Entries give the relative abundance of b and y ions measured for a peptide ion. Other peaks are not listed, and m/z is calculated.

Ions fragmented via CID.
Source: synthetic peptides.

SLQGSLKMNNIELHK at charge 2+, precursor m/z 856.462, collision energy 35
[783.4089,1.000] b14 2+
[998.5088,0.844] y8
[1428.7516,0.706] b13
[1126.6038,0.624] y9
[1315.6675,0.334] b12
[692.3743,0.333] y12 2+
[756.4036,0.317] y13 2+
[1383.7413,0.241] y12
[397.2558,0.240] y3
[845.4550,0.227] b8
[867.4683,0.225] y7
[1186.6249,0.225] b11
[1239.6877,0.224] y10
[639.3824,0.191] y5
[753.4254,0.160] y6
[526.2984,0.153] y4
[959.4979,0.130] b9
[714.4145,0.127] b7
[714.8794,0.127] b13 2+
[1073.5408,0.127] b10
[284.1717,0.120] y2
[386.2034,0.093] b4
[620.3475,0.081] y10 2+
[658.3373,0.073] b12 2+
[586.3195,0.071] b6
[473.2354,0.065] b5
[593.8161,0.064] b11 2+
[1326.7198,0.064] y11
[1565.8104,0.054] b14
[663.8635,0.053] y11 2+
[329.1819,0.022] b3
[1511.7999,0.020] y13
[480.2526,0.014] b9 2+
[423.2311,0.013] b8 2+
[537.2740,0.012] b10 2+
[434.2378,0.010] y7 2+

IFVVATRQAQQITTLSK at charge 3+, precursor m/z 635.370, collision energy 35
[822.4756,1.000] y15 2+
[772.9414,0.420] y14 2+
[723.4072,0.273] y13 2+
[687.8886,0.164] y12 2+
[621.8513,0.125] b11 2+
[261.1598,0.119] b2
[549.3243,0.111] y5
[896.0098,0.108] y16 2+
[557.8220,0.092] b10 2+
[678.3933,0.084] b12 2+
[662.4083,0.068] y6
[879.4991,0.066] b16 2+
[530.3337,0.060] b5
[360.2282,0.060] b3
[790.4669,0.059] y7
[559.3142,0.059] y10 2+
[728.9172,0.055] b13 2+
[493.7927,0.048] b9 2+
[459.2966,0.045] b4
[495.2849,0.040] y9 2+
[458.2742,0.039] b8 2+
[787.4825,0.036] b7
[918.5255,0.031] y8
[986.5782,0.027] b9
[234.1448,0.025] y2
[448.2766,0.020] y4
[989.5626,0.019] y9
[779.4410,0.019] b14 2+
[835.9830,0.017] b15 2+
[915.5411,0.016] b8
[347.2289,0.014] y3
[1114.6367,0.010] b10
[394.2449,0.004] b7 2+
[275.1658,0.003] y5 2+
[1242.6953,0.003] b11
[1273.7223,0.001] y11
[631.3813,0.001] b6

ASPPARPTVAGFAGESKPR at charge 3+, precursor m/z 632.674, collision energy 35
[580.3202,1.000] b6
[869.4734,0.180] y17 2+
[820.9470,0.165] y16 2+
[612.3302,0.096] b13 2+
[673.3628,0.089] y6
[446.2378,0.068] y8 2+
[610.3251,0.064] y12 2+
[400.2667,0.057] y3
[744.3999,0.049] y7
[616.3413,0.046] y5
[576.8116,0.034] b12 2+
[948.4897,0.033] y9
[948.5261,0.033] b10
[510.2671,0.031] y10 2+
[487.2987,0.030] y4
[244.1530,0.030] y4 2+
[474.7485,0.028] y9 2+
[474.7667,0.028] b10 2+
[372.7036,0.022] y7 2+
[559.8013,0.021] y11 2+
[705.3622,0.020] b15 2+
[1005.5476,0.015] b11
[337.1850,0.015] y6 2+
[272.1717,0.015] y2
[877.4890,0.013] b9
[812.9257,0.012] b17 2+
[891.4683,0.012] y8
[424.2191,0.011] b5
[503.2774,0.010] b11 2+
[861.4521,0.010] b18 2+
[1019.5269,0.007] y10
[640.8409,0.006] b14 2+
[353.1819,0.005] b4
[439.2481,0.005] b9 2+
[748.8782,0.005] b16 2+
[256.1292,0.004] b3
[389.7140,0.004] b8 2+
[1152.6160,0.004] b12
[677.3729,0.003] b7
[1223.6531,0.003] b13
[339.1901,0.003] b7 2+
[658.8515,0.002] y13 2+
[200.6370,0.002] y3 2+
[1409.7172,0.001] b15
[1280.6746,0.001] b14
[1118.5953,0.001] y11
[1316.6957,0.001] y13

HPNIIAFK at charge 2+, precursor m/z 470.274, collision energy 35
[802.4822,1.000] y7
[401.7447,0.722] y7 2+
[705.4294,0.321] y6
[235.1190,0.281] b2
[793.4355,0.179] b7
[646.3671,0.125] b6
[365.2183,0.077] y3
[294.1812,0.076] y2
[591.3865,0.060] y5
[147.1128,0.043] y1
[575.3300,0.043] b5
[478.3024,0.025] y4
[323.6872,0.009] b6 2+
[288.1686,0.003] b5 2+
[349.1619,0.003] b3
[397.2214,0.002] b7 2+

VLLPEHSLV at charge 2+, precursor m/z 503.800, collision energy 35
[681.3566,1.000] y6
[794.4407,0.644] y7
[213.1598,0.503] b2
[397.7240,0.300] y7 2+
[326.2438,0.266] b3
[445.2607,0.232] b8 2+
[889.5142,0.141] b8
[776.4301,0.045] b7
[388.7187,0.037] b7 2+
[454.2660,0.026] y8 2+
[341.1819,0.024] y6 2+
[907.5247,0.020] y8
[689.3981,0.013] b6
[455.2613,0.013] y4
[584.3038,0.008] y5
[423.2966,0.005] b4
[318.2024,0.005] y3
[231.1703,0.004] y2
[552.3392,0.004] b5
[228.1343,0.002] y4 2+